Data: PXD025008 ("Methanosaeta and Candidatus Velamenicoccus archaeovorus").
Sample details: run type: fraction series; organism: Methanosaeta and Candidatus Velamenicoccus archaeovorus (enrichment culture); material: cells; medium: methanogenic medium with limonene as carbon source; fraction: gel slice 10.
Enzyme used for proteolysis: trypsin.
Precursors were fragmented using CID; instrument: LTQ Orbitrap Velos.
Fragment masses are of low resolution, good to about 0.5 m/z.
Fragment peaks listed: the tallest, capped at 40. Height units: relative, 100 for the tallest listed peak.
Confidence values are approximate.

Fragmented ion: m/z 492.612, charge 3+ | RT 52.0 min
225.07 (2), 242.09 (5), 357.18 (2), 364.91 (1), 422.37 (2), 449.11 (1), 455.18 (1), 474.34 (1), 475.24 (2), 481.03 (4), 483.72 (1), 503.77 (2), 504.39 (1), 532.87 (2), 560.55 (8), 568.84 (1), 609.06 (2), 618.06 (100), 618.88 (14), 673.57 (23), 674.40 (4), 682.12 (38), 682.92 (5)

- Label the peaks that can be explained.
  y9++ 560.55
y10++ 618.06
y11++ 682.12

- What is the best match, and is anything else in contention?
  * IQDLYDRIQALK - 0.99